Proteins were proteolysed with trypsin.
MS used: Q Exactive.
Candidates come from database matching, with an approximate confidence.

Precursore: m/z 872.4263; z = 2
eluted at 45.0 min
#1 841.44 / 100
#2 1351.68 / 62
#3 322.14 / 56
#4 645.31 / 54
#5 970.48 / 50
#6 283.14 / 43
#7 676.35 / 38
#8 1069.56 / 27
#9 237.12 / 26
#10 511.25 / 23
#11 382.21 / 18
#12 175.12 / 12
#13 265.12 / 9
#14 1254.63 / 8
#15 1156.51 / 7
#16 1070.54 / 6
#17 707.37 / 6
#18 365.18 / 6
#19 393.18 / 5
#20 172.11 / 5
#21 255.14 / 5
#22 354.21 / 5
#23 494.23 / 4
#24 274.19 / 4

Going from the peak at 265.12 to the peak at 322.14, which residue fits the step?
For a gap of 57.02, the match is glycine (G), with residue mass 57.02.

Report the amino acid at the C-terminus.
The residue is arginine (R).

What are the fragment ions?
[(175.12, "y(1) +R"), (274.19, "y(2) +V"), (645.31, "y(5) +PC(cam)N"), (841.44, "y(7) +PV"), (970.48, "y(8) +E"), (1069.56, "y(9) +V"), (1254.63, "y(11) +GQ"), (1351.68, "y(12) +P"), (676.35, "y(12)(2+)"), (265.12, "b(2) +TY"), (322.14, "b(3) +G"), (393.18, "b(4) +A"), (237.12, "a(2)"), (365.18, "a(4)"), (283.14, "PGQ internal"), (382.21, "PGQV internal"), (511.25, "PGQVE internal")]

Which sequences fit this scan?
TYGAPGQVEPVPC(cam)NVR
Chance of being right: 0.99
Runners-up: none close

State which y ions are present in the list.
y1, y2, y5, y7, y8, y9, y11 and y12.

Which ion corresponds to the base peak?
The m/z 841.44 peak is y(7), meaning the last 7 residues (PVPCNVR), charge 1+.

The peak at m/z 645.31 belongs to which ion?
That's y(5) at m/z 645.31, in other words the last 5 residues (PCNVR), charge 1+.